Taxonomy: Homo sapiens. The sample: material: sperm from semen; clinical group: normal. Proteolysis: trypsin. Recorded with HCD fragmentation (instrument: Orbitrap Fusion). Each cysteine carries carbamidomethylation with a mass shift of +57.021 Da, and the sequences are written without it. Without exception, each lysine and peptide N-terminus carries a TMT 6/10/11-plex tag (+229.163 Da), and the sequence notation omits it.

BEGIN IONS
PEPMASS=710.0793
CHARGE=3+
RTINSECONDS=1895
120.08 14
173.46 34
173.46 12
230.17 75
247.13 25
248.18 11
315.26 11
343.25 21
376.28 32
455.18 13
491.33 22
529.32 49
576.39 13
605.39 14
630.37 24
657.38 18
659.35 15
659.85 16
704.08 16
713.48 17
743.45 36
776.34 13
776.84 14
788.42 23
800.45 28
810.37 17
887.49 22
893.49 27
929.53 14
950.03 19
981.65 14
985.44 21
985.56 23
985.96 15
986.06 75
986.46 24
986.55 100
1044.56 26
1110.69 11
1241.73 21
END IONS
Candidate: LADQMVMEFTKK
Estimated confidence: almost certain, 99%
Competing matches: none close
Chemical formula: C87[13C]12H165N18[15N]3O25S2
Error: +5.6 ppm
Explained intensity: 41%
Bonds covered: 8 of 11
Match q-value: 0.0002
Protein: Cilia- and flagella-associated protein 45 (CFAP45, Q9UL16)
Organism: Homo sapiens
Neutral mass: 2127.216 Da
Residues whose order the peaks leave open: A2-D3, F9-K11
Annotated peaks:
376.28: y1
981.65: y4
491.33: y4^2
1110.69: y5
1241.73: y6
800.45: y9^2
893.49: y11^2
343.25: b1
529.32: b3
657.38: b4
788.42: b5
887.49: b6
315.26: a1
704.08: prec-H2O^3
120.08: immonium F
230.17: whole tag